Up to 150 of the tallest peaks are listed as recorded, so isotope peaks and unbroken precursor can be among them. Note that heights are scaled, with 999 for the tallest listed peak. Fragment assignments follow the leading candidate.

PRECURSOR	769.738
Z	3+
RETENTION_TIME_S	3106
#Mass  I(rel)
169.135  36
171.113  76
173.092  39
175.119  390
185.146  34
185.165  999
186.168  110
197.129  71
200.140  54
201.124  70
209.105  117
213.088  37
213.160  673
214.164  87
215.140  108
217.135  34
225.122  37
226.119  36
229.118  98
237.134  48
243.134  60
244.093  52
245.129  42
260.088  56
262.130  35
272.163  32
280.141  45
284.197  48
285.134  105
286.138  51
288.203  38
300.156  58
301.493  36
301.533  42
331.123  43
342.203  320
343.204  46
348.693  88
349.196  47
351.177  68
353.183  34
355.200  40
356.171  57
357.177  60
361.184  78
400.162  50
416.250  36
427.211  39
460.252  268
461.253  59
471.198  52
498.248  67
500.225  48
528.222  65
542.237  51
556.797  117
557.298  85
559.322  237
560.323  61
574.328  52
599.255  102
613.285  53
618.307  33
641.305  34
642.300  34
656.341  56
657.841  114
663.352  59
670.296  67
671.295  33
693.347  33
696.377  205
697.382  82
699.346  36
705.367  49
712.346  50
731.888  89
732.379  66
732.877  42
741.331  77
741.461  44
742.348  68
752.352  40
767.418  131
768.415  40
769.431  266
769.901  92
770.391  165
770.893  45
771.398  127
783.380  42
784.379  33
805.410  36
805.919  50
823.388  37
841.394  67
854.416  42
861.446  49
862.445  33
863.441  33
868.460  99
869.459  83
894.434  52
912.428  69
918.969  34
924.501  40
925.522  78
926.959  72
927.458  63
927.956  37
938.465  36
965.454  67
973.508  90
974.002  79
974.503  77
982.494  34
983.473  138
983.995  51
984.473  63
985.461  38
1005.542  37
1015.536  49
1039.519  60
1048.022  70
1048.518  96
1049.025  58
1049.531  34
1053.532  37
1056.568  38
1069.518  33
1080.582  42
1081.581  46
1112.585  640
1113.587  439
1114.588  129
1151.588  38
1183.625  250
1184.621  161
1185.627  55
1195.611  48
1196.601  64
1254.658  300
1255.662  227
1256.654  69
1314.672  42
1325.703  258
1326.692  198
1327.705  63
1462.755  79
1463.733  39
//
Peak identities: a2+ = 185.165, b2+ = 213.160, y10+ = 1112.585, y10+ isotope = 1113.587, y1+ = 175.119, b3+ = 342.203, y12+ = 1254.658, y4+ = 460.252, y13+ = 1325.703, y11+ = 1183.625, y5+ = 559.322, y12+ isotope = 1255.662, y6+ = 696.377, y11+ isotope = 1184.621, y7+ = 767.418, y10+ 2nd isotope = 1114.588, y10++ = 556.797, internal HA = 209.105, a2+ isotope = 186.168, internal EL-CO = 215.140, internal FH = 285.134, y8+ = 868.460, internal VE = 229.118, y20++ isotope = 1048.518, y14++ = 731.888, y6++ = 348.693, b2+ isotope = 214.164, y10++ isotope = 557.298, y8+ isotope = 869.459, y6+ isotope = 697.382, y14+ = 1462.755, y3+ = 361.184, internal LG = 171.113, y18++ = 926.959, y20++ = 1048.022, internal VE-CO = 201.124, internal HAAA = 351.177, y18++ isotope = 927.458, y5+ isotope = 560.323, internal EL = 243.134, internal LGAD = 357.177, y20-NH3++ = 1039.519, y4+ isotope = 461.253, y13++ = 663.352, internal ELG = 300.156, y20++ 2nd isotope = 1049.025, internal FHA = 356.171, y11+ 2nd isotope = 1185.627, internal ADFH = 471.198, internal GAD = 244.093, internal VAD = 286.138, internal DFH = 400.162, y15++ isotope = 805.919, y9+ = 1015.536, b12+ = 1195.611, internal HV = 237.134, y6++ isotope = 349.196, b3+ isotope = 343.204, internal HAA = 280.141, internal PF = 245.129, y16-NH3++ = 854.416, y7+ isotope = 768.415, internal FHAA = 427.211, internal TA = 173.092, internal EL-H2O = 225.122, b10+ = 1053.532, y18++ 2nd isotope = 927.956, y15++ = 805.410, b9+ = 982.494, internal PF-CO = 217.135, y20++ 3rd isotope = 1049.531
Proposed sequence: LVELGADFHAAAPFTAHVVADR
Confidence: 0.99
Could also be: none in contention
PTMs: none
Calculated monoisotopic mass: 2306.1808 Da
Matched intensity: 66%
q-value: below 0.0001
Order taken from the database: L1-V2, G5-D7, A20-D21

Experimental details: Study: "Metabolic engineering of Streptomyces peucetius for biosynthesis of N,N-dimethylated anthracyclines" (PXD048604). The origin of the sample is Streptomyces peucetius subsp. caesius. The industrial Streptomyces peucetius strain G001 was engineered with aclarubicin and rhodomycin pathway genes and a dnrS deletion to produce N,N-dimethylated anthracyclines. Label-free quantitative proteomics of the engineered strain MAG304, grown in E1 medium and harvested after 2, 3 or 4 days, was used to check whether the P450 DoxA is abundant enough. The digestion used trypsin. For these measurements the instrument was Q Exactive HF and fragmentation was done by HCD.